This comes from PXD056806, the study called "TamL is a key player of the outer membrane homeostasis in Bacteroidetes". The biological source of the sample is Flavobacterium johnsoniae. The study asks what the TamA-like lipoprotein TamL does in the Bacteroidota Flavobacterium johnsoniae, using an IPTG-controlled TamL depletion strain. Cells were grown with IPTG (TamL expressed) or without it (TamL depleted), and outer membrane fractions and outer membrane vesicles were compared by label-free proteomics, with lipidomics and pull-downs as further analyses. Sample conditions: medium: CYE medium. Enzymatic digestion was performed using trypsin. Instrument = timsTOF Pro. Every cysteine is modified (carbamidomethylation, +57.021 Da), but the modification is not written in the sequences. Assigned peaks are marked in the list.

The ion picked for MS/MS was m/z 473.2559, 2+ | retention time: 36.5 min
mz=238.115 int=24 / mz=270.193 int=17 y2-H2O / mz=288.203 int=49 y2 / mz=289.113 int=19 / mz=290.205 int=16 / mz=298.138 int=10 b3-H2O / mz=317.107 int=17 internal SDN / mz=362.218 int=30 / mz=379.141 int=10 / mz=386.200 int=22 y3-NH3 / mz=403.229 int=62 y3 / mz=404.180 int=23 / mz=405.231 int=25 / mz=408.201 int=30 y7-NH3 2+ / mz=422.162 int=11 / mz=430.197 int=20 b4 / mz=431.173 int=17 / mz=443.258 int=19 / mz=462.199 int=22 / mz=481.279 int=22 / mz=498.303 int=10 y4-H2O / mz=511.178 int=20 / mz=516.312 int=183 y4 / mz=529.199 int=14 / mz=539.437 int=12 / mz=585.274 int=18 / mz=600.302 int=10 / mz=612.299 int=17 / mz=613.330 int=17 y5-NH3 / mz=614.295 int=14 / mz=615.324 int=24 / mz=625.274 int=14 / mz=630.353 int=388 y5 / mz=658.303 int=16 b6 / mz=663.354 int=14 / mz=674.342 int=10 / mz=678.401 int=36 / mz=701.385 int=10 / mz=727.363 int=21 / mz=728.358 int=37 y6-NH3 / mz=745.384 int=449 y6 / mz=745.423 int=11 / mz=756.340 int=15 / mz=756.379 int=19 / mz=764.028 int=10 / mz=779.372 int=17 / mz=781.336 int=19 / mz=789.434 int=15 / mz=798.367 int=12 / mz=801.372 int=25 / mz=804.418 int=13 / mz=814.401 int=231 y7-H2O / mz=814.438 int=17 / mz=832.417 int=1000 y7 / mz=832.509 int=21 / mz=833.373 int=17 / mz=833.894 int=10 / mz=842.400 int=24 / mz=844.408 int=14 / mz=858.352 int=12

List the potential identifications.
ISDNLDLR - secure, 99%

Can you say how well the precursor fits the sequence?
The deviation from the calculated m/z of 473.2536 is +4.8 ppm.